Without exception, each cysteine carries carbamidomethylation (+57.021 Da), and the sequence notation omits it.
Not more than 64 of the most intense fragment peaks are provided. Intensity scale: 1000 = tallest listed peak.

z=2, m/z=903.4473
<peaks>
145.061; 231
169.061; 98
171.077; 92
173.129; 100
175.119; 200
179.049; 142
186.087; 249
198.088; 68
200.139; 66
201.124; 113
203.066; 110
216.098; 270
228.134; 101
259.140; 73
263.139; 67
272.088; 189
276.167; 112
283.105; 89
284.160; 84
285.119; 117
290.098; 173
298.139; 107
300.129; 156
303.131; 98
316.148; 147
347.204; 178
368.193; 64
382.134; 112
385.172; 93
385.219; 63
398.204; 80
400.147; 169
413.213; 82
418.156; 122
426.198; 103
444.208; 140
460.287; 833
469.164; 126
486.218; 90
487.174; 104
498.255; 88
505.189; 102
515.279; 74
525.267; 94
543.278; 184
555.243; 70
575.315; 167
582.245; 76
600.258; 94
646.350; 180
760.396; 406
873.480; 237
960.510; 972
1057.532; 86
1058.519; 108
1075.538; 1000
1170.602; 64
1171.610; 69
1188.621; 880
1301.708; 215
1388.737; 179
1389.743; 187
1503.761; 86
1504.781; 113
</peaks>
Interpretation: SGASDSLLDSLNADLATR
Estimated probability: 99%
Next best: n/a
Calculated mass: 1804.8803 Da; Protein match: tRNA-aminoacylation cofactor ARC1 (MMYC01_207337, A0A175VWC7); Protein positions: 29-46; Organism: Madurella mycetomatis; Observed mass: 1804.880 Da; Residues the ladder does not order: S1-G2
Peak assignments:
<peaks>
145.061; 231 b2
169.061; 98 unknown
171.077; 92 unknown
173.129; 100 internal-SL-CO
175.119; 200 y1
179.049; 142 unknown
186.087; 249 internal-NA
198.088; 68 b3-H2O
200.139; 66 internal-LN-CO
201.124; 113 internal-SL
203.066; 110 internal-SD
216.098; 270 b3
228.134; 101 internal-LN
259.140; 73 y2-NH3
263.139; 67 unknown
272.088; 189 internal-SDS-H2O
276.167; 112 y2
283.105; 89 unknown
284.160; 84 unknown
285.119; 117 b4-H2O
290.098; 173 internal-SDS
298.139; 107 internal-DSL-H2O
300.129; 156 unknown
303.131; 98 b4
316.148; 147 internal-DSL
347.204; 178 y3
368.193; 64 unknown
382.134; 112 unknown
385.172; 93 unknown
385.219; 63 unknown
398.204; 80 unknown
400.147; 169 b5-H2O
413.213; 82 unknown
418.156; 122 b5
426.198; 103 unknown
444.208; 140 unknown
460.287; 833 y4
469.164; 126 unknown
486.218; 90 unknown
487.174; 104 b6-H2O
498.255; 88 unknown
505.189; 102 b6
515.279; 74 unknown
525.267; 94 unknown
543.278; 184 unknown
555.243; 70 unknown
575.315; 167 y5
582.245; 76 unknown
600.258; 94 b7-H2O
646.350; 180 y6
760.396; 406 y7
873.480; 237 y8
960.510; 972 y9
1057.532; 86 y10-H2O
1058.519; 108 y10-NH3
1075.538; 1000 y10
1170.602; 64 y11-H2O
1171.610; 69 y11-H2O 13C
1188.621; 880 y11
1301.708; 215 y12
1388.737; 179 y13
1389.743; 187 y13 13C
1503.761; 86 y14
1504.781; 113 unknown
</peaks>

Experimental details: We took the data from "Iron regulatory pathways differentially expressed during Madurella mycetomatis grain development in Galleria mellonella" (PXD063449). Biological source: Madurella mycetomatis. Recorded for this sample: strain: MM55; material: mycelia; treatment: iron limitation; time: 7 days; medium: iron-deplete yeast nitrogen base with glucose and glutamine, pH 6.5; extract: SDS lysate, FASP tryptic digest. Protease used: trypsin. Instrument: Q Exactive, HCD.